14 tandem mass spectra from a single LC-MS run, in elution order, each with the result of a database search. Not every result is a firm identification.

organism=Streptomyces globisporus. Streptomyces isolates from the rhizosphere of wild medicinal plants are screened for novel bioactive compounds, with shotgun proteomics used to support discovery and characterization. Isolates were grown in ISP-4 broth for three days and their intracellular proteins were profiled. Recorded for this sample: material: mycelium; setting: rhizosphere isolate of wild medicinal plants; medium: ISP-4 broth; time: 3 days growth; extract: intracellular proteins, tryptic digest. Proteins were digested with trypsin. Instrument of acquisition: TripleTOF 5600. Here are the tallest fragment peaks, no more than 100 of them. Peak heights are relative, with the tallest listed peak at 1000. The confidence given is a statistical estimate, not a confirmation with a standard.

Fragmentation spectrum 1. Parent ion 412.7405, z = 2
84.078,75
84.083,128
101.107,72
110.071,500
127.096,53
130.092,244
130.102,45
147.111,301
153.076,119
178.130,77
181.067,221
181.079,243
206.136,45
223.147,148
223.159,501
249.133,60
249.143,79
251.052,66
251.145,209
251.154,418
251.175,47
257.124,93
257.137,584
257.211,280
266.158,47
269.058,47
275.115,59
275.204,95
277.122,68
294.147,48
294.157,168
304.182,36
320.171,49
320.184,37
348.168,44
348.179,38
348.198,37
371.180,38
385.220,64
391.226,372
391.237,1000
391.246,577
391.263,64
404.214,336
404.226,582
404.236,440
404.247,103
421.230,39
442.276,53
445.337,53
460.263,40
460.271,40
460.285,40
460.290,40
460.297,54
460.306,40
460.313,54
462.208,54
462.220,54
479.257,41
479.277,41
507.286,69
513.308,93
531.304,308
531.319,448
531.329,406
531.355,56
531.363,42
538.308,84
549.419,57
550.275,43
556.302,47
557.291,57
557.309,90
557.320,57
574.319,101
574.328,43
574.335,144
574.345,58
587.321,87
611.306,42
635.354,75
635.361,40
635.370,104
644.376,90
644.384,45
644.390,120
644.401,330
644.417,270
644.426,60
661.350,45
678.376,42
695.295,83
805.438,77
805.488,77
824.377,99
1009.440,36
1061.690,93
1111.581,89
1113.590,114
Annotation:
y1 147.111
y2 275.204
y5 460.290
y6 531.329
y7 644.401
b2 294.157
b6 550.275
b7 678.376
b7-NH3 661.350
a1 153.076
a2 266.158
p-NH3^2+ 404.226
immonium K 101.107
immonium H 110.071
Peptide candidates:
1) [+43.0058]-HIAGGAKK (40%)
Measured neutral mass: 823.466 Da

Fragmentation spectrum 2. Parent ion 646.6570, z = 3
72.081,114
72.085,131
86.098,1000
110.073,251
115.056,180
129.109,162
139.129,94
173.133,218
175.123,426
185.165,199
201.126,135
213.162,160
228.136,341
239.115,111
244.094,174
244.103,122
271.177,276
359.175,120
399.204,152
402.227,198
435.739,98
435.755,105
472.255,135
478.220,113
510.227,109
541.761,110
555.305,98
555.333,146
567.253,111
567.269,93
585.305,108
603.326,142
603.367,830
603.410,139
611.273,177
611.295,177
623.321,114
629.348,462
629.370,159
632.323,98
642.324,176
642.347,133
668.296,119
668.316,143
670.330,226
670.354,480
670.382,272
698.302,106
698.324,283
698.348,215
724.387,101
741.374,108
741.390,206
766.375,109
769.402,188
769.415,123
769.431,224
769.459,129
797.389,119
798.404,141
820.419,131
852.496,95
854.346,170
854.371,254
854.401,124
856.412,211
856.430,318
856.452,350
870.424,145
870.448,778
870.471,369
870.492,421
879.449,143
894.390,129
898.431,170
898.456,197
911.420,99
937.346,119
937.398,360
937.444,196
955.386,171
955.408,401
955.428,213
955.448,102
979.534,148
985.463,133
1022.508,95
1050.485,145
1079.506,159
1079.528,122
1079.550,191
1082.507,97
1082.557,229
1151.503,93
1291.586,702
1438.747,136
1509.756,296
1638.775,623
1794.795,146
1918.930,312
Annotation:
y5 555.333
y6 670.354
y7 769.415
y8 870.471
y8^2+ 435.739
y15^2+ 798.404
b2 244.094
b5 567.253
b6 668.296
b8 854.371
b9 955.408
b9-H2O 937.398
b10-H2O 1050.485
immonium V 72.081
immonium L/I 86.098
immonium H 110.073
Peptide candidates:
1) [+43.0058]-AEVSHTADTITVDGHTIK (80%)
Measured neutral mass: 1936.949 Da

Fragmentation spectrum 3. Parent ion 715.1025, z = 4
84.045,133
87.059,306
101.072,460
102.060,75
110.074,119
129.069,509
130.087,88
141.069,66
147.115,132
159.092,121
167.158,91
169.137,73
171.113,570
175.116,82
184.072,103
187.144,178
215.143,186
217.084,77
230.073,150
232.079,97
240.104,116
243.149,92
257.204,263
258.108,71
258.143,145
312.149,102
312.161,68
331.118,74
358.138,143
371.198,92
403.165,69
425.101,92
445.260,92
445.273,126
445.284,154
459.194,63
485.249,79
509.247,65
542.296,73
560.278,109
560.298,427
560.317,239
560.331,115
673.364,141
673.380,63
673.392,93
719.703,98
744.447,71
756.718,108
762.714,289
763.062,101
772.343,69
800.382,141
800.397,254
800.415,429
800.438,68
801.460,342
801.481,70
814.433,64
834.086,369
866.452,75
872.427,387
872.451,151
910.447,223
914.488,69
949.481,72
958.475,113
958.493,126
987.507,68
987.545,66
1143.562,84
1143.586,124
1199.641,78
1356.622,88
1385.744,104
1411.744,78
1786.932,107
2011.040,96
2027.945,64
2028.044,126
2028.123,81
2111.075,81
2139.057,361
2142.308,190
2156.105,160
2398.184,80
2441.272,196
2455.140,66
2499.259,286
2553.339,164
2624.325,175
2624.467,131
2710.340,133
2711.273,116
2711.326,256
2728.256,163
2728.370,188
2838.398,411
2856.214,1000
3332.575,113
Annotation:
y1 147.115
y4 445.273
y5 560.298
y6 673.392
y8 801.460
y9 987.507
y16 1786.932
y17^2+ 958.475
y19^3+ 719.703
y20^2+ 1143.562
y20^3+ 762.714
y21^3+ 800.415
y22^3+ 834.086
y23^3+ 872.427
y24^3+ 910.447
b4 358.138
b25 2711.273
y1-NH3 130.087
y2-NH3 258.143
y17-H2O^2+ 949.481
y18-H2O 2011.040
y19-H2O 2139.057
y24-H2O 2711.326
a2 101.072
immonium E-H2O 84.045
immonium W 159.092
Peptide candidates:
1) GANDTLEQLEEARDKEAWGAIN[+0.9840]GLQK (99%)
Measured neutral mass: 2856.381 Da

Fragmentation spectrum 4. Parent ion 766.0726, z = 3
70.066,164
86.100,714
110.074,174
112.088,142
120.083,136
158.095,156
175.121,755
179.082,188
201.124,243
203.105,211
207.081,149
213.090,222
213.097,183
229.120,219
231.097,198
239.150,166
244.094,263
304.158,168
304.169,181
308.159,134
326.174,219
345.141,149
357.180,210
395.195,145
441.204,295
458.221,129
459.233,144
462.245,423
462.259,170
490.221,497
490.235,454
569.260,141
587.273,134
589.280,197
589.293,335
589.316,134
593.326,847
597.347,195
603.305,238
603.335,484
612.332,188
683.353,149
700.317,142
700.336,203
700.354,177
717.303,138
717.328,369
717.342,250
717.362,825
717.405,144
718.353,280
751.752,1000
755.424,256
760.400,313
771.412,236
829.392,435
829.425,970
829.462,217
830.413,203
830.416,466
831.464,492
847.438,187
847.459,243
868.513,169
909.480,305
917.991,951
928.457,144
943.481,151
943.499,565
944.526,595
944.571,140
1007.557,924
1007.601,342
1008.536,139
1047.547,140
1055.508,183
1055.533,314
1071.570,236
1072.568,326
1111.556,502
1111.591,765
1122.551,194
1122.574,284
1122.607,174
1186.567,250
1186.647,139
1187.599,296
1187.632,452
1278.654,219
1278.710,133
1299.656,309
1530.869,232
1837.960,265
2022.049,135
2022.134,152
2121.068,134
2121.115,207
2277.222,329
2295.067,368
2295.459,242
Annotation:
y1 175.121
y5 603.335
y7 829.425
y9 1072.568
y10^2+ 593.326
y14^2+ 771.412
y17^2+ 917.991
y17^3+ 612.332
b3 462.245
b6 755.424
b7 868.513
b10 1111.591
b15^2+ 847.459
y1-NH3 158.095
y9-NH3 1055.533
y17-NH3^2+ 909.480
a1 179.082
p-NH3^3+ 760.400
internal-AGD 244.094
internal-LAGD 357.180
immonium P 70.066
immonium R-NH3 112.088
Peptide candidates:
1) [+43.0058]-YVRPPVLAGDISRPEPMTVR (35%)
Measured neutral mass: 2295.196 Da

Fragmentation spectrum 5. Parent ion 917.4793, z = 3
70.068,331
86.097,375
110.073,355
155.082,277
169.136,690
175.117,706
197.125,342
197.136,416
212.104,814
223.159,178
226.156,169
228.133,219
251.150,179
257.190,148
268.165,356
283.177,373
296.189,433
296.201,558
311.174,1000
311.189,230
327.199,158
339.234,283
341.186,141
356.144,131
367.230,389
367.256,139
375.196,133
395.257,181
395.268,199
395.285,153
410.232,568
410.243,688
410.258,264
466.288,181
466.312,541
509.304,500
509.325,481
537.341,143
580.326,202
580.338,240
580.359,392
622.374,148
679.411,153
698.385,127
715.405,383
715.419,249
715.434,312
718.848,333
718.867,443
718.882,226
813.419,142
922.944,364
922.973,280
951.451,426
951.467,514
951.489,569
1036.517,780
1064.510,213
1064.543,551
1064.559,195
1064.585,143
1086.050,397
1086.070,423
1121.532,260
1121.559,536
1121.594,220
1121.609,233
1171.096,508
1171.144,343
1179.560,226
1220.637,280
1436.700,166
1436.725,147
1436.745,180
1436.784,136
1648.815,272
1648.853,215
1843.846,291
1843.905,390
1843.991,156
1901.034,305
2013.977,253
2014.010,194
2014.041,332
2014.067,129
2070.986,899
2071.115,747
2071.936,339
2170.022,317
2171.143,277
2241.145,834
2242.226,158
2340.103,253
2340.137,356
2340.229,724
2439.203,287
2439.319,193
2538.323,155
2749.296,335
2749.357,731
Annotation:
y1 175.117
y6 715.419
y9 1064.543
y10 1179.560
y12 1436.725
y12^2+ 718.867
y14 1648.815
y16^2+ 922.973
y17^2+ 951.467
y19^2+ 1036.517
y20 2171.143
y20^2+ 1086.050
y21^2+ 1121.594
y22^2+ 1171.096
y23^2+ 1220.637
b2 212.104
b3 311.174
b4 410.243
b5 509.304
b6 580.338
b7 679.411
y6-NH3 698.385
y7-NH3 813.419
a3 283.177
internal-AVG 228.133
internal-LGP 268.165
internal-VAVG 327.199
internal-LGPV 367.230
immonium P 70.068
immonium L/I 86.097
Peptide candidates:
1) [+43.0058]-APVVVAVGLGPVPDKEDAYDAEALRR (90%)
Measured neutral mass: 2749.416 Da

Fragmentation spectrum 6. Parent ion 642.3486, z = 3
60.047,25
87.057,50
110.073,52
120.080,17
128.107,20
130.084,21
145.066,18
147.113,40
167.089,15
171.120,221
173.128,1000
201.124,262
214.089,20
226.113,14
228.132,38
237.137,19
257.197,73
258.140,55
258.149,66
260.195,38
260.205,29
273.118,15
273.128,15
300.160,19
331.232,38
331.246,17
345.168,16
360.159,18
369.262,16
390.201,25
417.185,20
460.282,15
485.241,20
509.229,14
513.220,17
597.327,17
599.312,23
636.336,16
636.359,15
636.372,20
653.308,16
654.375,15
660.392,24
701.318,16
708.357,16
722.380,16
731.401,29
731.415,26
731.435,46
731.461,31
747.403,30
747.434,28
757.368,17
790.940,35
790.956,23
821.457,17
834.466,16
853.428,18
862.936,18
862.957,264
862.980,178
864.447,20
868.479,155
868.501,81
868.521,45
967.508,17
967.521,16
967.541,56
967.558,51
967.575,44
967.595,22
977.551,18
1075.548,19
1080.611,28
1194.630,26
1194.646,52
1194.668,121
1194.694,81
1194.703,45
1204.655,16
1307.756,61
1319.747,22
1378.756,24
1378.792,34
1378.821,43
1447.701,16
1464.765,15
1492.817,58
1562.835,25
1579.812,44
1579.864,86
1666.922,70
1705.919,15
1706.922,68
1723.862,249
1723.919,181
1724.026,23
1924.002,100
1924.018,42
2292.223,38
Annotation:
y1 147.113
y2 260.195
y3 331.232
y4 460.282
y6 660.392
y7 731.435
y8 868.479
y9 967.558
y11 1194.694
y12 1307.756
y12^2+ 654.375
y13 1378.792
y14^2+ 747.434
y15^2+ 790.940
y16^2+ 834.466
y17^2+ 862.957
b2 201.124
b3 258.149
b12 1194.630
y1-NH3 130.084
y15-H2O 1562.835
y17-H2O 1706.922
a2 173.128
p-H2O^3+ 636.336
internal-VH 237.137
immonium H 110.073
Peptide candidates:
1) SLGSSN[+0.9840]AINIVHATVEALK (95%)
Measured neutral mass: 1924.024 Da

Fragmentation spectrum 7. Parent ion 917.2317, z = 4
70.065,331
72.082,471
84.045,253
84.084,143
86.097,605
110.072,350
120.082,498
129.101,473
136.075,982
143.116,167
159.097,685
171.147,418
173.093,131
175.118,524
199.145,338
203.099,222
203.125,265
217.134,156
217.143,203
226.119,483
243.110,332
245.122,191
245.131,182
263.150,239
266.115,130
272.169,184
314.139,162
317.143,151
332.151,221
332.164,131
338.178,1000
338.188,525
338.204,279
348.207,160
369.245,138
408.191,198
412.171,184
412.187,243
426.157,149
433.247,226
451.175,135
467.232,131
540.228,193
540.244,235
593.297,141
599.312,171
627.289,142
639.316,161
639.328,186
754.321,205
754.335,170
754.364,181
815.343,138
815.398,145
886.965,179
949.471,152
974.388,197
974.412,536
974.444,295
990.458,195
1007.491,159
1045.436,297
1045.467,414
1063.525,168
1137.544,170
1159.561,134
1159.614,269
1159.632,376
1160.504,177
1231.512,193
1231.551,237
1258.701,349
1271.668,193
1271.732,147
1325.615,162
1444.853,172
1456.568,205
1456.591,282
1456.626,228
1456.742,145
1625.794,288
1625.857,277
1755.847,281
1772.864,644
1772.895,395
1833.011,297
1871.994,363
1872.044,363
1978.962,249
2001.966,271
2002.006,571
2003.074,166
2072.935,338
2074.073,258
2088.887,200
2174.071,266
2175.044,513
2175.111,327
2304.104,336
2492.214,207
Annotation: none
Peptide candidates: no reliable match
Measured neutral mass: 3664.898 Da

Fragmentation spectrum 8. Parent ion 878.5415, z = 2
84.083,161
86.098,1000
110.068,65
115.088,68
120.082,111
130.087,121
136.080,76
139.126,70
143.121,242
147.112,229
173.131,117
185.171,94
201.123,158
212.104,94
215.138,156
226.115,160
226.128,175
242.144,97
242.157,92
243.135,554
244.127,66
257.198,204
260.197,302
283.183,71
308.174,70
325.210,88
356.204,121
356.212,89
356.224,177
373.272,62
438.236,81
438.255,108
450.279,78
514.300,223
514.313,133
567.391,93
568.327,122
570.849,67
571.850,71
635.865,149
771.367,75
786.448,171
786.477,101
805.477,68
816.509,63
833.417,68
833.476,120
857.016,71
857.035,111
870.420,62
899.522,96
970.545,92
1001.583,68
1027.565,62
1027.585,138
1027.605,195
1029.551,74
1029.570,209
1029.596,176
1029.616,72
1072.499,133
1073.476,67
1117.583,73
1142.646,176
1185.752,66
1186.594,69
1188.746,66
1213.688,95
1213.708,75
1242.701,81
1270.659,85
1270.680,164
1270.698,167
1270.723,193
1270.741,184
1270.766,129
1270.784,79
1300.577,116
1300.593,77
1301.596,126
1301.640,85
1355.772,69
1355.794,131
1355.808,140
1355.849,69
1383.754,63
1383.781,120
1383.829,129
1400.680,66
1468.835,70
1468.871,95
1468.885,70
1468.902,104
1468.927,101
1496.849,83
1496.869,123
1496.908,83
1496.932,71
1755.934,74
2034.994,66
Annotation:
y1 147.112
y2 260.197
b2 244.127
b5 568.327
b8 833.476
b10 1029.596
b11 1142.646
b12 1213.708
b13 1270.723
b13^2+ 635.865
b14 1383.829
b15 1496.908
b16^2+ 805.477
y1-NH3 130.087
b2-H2O 226.115
a10 1001.583
a14 1355.808
a15 1468.902
immonium L/I 86.098
Peptide candidates:
1) [+43.0058]-SLPARPPAPVLAGLLLK (50%)
Measured neutral mass: 1755.068 Da

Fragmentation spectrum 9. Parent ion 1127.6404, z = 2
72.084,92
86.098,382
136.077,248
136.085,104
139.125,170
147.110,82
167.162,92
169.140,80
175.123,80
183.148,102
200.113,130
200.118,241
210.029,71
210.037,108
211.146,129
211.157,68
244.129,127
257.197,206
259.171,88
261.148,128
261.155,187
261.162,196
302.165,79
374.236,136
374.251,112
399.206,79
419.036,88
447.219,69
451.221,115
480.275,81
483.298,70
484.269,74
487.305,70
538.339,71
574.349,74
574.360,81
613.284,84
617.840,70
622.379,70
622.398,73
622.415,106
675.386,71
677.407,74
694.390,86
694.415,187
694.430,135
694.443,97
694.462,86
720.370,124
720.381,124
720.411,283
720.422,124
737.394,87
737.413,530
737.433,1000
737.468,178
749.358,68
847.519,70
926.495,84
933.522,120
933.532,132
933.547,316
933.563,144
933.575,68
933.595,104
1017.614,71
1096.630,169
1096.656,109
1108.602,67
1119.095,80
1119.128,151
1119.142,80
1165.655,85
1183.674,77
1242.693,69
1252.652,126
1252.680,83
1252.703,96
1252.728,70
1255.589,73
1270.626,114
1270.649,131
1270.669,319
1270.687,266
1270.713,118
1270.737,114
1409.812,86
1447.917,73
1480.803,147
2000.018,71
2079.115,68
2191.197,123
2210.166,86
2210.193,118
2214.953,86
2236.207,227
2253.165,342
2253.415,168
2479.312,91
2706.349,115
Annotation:
y1 147.110
y2 261.155
y3 374.236
y5 574.360
b1 200.113
b5 622.398
b6 737.433
b8 933.547
b9 1096.630
b11 1270.687
b13 1480.803
y2-NH3 244.129
b6-NH3 720.411
b10-H2O 1165.655
b11-H2O 1252.680
p-NH3^2+ 1119.128
internal-PVYS 447.219
immonium L/I 86.098
immonium Y 136.077
Peptide candidates:
1) [+43.0058]-RPVIIDPVYSSPLVTSLINK (85%)
Measured neutral mass: 2253.266 Da

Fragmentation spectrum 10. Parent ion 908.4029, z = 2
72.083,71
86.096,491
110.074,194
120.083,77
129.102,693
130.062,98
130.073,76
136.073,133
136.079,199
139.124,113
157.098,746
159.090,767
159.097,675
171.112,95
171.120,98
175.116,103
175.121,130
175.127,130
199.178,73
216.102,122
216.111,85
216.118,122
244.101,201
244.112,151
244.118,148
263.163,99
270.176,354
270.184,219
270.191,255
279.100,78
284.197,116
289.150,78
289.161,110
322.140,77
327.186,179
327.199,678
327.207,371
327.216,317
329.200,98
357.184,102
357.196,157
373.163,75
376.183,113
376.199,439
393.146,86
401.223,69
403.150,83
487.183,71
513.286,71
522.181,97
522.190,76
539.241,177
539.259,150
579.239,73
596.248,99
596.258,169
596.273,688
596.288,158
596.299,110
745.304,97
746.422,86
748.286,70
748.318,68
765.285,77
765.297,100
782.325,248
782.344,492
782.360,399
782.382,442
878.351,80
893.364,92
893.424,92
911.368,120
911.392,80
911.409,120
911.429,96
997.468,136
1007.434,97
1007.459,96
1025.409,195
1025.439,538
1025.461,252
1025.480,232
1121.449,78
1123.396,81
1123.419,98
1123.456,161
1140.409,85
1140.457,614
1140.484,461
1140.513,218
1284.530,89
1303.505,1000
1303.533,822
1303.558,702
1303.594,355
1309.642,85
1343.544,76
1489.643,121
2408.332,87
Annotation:
y1 175.121
y2 289.161
y3 376.199
y4 539.259
y5 596.273
y6 782.360
y7 911.409
y8 1025.439
y9 1140.457
y10 1303.533
y11^2+ 745.304
b1 157.098
b2 270.184
b3 327.199
b4 513.286
y8-H2O 1007.434
y9-NH3 1123.456
y12-NH3^2+ 765.297
a1 129.102
internal-LGW 357.196
internal-YDNE 522.181
immonium L/I 86.096
immonium Y 136.073
immonium W 159.090
Peptide candidates:
1) [+43.0058]-ILGWYDNEWGYSNR (90%)
Measured neutral mass: 1814.791 Da

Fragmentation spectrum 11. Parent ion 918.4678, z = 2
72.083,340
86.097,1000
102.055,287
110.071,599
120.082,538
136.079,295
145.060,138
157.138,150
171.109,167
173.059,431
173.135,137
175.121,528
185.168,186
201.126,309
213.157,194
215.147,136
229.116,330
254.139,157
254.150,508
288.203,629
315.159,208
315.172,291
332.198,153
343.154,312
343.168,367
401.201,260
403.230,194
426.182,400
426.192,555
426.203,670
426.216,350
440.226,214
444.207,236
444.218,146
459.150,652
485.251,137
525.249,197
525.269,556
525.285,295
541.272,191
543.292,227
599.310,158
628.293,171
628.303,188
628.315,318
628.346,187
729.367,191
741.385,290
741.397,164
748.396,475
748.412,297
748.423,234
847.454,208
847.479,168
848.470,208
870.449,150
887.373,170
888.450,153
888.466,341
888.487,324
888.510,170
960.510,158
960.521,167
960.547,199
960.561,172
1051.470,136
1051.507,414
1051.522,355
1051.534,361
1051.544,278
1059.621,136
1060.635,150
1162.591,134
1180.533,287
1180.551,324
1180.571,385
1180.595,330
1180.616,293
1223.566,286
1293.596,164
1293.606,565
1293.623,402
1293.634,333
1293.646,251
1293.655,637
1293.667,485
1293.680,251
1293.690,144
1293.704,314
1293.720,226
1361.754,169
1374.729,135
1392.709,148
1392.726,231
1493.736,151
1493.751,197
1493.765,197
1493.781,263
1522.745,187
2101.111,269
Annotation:
y1 175.121
y6 628.315
y7 741.397
y8 888.466
y9 1051.534
y10 1180.571
y11 1293.655
y12 1392.726
y13 1493.781
b1 173.059
b3 343.168
b4 444.207
y8-H2O 870.449
y12-H2O 1374.729
b4-H2O 426.203
b5-H2O 525.269
a1 145.060
a3 315.172
immonium V 72.083
immonium L/I 86.097
immonium E 102.055
immonium H 110.071
immonium F 120.082
Peptide candidates:
1) [+43.0058]-EGLTVLEYFISTHGAR (85%)
Measured neutral mass: 1834.921 Da

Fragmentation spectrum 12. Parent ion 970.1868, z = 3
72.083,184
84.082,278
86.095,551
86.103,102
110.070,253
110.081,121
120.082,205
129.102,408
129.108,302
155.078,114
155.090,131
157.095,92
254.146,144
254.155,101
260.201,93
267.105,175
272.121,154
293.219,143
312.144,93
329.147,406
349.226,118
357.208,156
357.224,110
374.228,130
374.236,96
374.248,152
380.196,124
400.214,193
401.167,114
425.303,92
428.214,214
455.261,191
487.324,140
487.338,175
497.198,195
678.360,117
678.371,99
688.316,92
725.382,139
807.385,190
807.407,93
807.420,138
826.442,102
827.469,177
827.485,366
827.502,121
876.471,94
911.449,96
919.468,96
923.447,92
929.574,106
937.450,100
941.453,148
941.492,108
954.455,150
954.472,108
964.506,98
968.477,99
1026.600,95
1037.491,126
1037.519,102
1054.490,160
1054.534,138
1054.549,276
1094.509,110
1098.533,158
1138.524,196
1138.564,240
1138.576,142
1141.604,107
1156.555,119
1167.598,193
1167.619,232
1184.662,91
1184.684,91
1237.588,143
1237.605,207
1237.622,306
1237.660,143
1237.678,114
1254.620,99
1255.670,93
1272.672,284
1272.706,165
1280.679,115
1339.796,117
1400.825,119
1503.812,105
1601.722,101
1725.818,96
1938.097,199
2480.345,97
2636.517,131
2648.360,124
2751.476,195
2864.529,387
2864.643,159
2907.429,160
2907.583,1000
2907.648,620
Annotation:
y2 260.201
y3 374.236
y4 487.324
y8 929.574
y11 1272.706
y12 1400.825
y15^2+ 827.469
y21^2+ 1184.662
b1 157.095
b2 272.121
b3 329.147
b4 428.214
b6 678.360
b7 807.407
b8 954.472
b10 1156.555
b20^2+ 1098.533
y3-NH3 357.208
y11-NH3 1255.670
y18-NH3 1938.097
b9-H2O 1037.519
b10-H2O 1138.564
b11-H2O 1237.622
a1 129.102
p-NH3^3+ 964.506
internal-LHE 380.196
immonium V 72.083
immonium K-NH3 84.082
immonium L/I 86.095
immonium H 110.070
immonium F 120.082
Peptide candidates:
1) [+43.0058]-IDGVLHEFTTVPGVKEDVTDLILNIK (90%)
Measured neutral mass: 2907.539 Da

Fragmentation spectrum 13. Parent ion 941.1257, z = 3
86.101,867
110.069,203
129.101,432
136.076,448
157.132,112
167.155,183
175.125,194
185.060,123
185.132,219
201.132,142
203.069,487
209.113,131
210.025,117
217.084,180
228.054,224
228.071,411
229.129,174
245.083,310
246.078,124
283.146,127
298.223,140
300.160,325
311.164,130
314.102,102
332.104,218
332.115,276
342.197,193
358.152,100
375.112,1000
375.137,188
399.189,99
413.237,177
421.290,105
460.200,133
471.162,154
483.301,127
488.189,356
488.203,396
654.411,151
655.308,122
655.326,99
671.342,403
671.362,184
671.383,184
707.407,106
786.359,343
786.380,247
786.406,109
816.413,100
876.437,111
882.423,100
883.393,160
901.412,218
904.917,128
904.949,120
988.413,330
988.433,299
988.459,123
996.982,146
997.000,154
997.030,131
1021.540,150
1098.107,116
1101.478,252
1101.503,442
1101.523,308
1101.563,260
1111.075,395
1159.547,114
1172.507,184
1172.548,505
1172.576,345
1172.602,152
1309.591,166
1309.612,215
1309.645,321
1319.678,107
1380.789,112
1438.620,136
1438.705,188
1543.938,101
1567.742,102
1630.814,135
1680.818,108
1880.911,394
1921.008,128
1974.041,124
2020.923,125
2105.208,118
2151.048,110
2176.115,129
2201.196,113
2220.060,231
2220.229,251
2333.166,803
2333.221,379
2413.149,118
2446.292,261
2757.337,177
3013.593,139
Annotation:
y5 671.342
y6 786.380
y7 901.412
y8 988.433
y9 1101.523
y10 1172.548
y11 1309.612
y11^2+ 655.308
y14 1680.818
y15^2+ 904.949
y17^2+ 997.000
y19^2+ 1111.075
b3 375.112
b4 488.203
b17 1921.008
b19 2151.048
y7-H2O 883.393
b8-H2O 882.423
b14-H2O^2+ 816.413
internal-LDIA 413.237
immonium H 110.069
immonium Y 136.076
Peptide candidates:
1) [+43.0058]-SDELLDIALKLEEHALSDDYFVSR (70%)
Measured neutral mass: 2820.355 Da

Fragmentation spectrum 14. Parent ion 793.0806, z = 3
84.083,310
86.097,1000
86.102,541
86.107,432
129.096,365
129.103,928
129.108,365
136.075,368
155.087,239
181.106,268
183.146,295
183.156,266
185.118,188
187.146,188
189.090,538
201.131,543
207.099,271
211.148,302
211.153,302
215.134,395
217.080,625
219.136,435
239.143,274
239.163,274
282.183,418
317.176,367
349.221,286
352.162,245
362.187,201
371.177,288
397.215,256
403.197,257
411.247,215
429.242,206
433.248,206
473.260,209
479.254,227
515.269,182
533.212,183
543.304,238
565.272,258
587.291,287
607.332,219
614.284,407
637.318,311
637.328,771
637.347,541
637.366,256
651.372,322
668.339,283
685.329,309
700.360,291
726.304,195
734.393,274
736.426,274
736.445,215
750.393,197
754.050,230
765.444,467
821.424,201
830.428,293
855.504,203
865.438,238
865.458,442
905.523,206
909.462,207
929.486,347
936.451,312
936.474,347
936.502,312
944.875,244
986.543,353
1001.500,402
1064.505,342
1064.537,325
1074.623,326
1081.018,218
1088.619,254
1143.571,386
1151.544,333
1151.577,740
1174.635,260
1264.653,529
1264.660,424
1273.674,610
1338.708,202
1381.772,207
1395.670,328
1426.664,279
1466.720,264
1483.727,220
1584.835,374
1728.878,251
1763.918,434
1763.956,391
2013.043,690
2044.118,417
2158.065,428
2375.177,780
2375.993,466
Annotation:
y5 637.347
y7 865.458
y8 936.502
y10 1064.537
y11 1151.577
y12 1264.660
y14 1466.720
y17 1763.956
b2 217.080
b8-H2O 821.424
a2 189.090
immonium L/I 86.097
Peptide candidates:
1) SEDPLAILAAMLSGAAEVPVHER as its M+1 isotope (85%)
Measured neutral mass: 2376.220 Da (M+1 peak)